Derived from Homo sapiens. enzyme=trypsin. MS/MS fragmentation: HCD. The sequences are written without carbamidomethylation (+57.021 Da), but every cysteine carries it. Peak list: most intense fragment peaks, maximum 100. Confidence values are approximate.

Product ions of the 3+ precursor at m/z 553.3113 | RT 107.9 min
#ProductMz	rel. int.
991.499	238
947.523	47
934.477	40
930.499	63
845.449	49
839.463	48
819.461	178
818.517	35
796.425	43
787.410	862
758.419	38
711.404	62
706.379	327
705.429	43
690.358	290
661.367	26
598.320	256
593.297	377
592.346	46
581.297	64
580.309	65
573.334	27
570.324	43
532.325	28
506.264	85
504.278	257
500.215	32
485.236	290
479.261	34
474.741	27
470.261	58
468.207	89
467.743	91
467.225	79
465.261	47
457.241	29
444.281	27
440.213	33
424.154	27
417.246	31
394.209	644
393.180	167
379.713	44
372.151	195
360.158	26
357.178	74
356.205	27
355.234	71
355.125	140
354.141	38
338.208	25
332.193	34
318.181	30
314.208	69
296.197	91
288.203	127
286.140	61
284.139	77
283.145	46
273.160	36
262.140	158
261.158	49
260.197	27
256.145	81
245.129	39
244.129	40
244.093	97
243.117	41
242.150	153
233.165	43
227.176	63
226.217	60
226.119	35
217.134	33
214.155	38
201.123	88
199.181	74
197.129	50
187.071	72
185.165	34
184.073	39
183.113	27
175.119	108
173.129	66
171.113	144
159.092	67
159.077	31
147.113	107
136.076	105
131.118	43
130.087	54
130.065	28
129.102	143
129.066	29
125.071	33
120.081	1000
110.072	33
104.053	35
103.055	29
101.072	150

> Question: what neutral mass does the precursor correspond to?
1656.912 Da; that is (m/z − 1.00728) times 3.

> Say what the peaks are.
m/z 147.113: y1
m/z 262.140: y2
m/z 393.180: y3
m/z 506.264: y4
m/z 593.297: y5
m/z 706.379: y6
m/z 819.461: y7
m/z 947.523: y8
m/z 244.093: b2
m/z 372.151: b3
m/z 485.236: b4
m/z 598.320: b5
m/z 711.404: b6
m/z 839.463: b7
m/z 129.102: y1-18
m/z 130.087: y1-17
m/z 244.129: y2-18
m/z 930.499: y8-17
m/z 465.261: y8-18(2+)
m/z 354.141: b3-18
m/z 355.125: b3-17
m/z 467.225: b4-18
m/z 468.207: b4-17
m/z 580.309: b5-18
m/z 581.297: b5-17
m/z 101.072: a1
m/z 457.241: a4
m/z 570.324: a5
m/z 296.197: IIS-18 internal
m/z 314.208: IIS internal
m/z 355.234: QLI internal
m/z 357.178: DQL internal
m/z 360.158: LMD internal
m/z 470.261: DQLI internal
m/z 104.053: immonium M

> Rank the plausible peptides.
- QDQLILQIISLMDK (confidence 99%)

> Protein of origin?
Phosphatidylinositol 3-kinase catalytic subunit type 3 (PIK3C3, Q8NEB9), residues 643 to 656.